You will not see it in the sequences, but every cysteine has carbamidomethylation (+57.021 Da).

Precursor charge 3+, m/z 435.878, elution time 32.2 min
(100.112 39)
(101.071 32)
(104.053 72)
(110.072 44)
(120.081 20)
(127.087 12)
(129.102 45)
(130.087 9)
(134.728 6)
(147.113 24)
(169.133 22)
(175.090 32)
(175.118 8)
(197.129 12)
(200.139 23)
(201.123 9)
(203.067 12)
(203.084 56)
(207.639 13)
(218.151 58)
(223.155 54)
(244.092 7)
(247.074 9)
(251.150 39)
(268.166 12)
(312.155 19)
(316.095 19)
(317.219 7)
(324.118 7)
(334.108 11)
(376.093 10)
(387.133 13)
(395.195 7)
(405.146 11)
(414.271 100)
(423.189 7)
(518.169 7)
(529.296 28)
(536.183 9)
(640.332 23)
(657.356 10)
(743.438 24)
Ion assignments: 147.113 y1, 218.151 y2, 317.219 y3, 414.271 y4, 207.639 y4²⁺, 529.296 y5, 657.356 y6, 203.084 b2, 536.183 b5, 129.102 y1-H2O, 130.087 y1-NH3, 200.139 y2-H2O, 201.123 y2-NH3, 640.332 y6-NH3, 518.169 b5-H2O, 175.090 a2, 169.133 internal PV-CO, 197.129 internal PV, 203.067 internal DS, 244.092 internal QD, 247.074 internal MD, 268.166 internal PVA, 312.155 internal DPV, 316.095 internal MDS-H2O, 334.108 internal MDS, 405.146 internal AMDS, 101.071 imm(Q), 104.053 imm(M)
ID: MAMDSLQDPVAK
Reliability: 99%
PTMs: none
Formula: C54H92N14O19S2
Calculated monoisotopic mass: 1304.6105 Da
Bond coverage: 8 of 11
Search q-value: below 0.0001
Protein: Soluble lytic murein transglycosylase SdpA (sdpA, A0A0H3C7P1)
Observed mass: 1304.612 Da
Order taken from the database: M1-A2, M3-S5

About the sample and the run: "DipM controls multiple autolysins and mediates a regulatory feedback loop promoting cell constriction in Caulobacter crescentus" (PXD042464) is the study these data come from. Organism: Caulobacter vibrioides. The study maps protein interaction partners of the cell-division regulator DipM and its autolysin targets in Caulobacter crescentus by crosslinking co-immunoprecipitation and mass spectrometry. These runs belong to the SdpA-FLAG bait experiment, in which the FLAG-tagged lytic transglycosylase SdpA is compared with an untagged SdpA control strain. Conditions of this sample: strain: NA1000 derivative; material: cells; extract: anti-FLAG co-immunoprecipitation after formaldehyde crosslinking. enzyme=trypsin. Setup: Q Exactive Plus, HCD.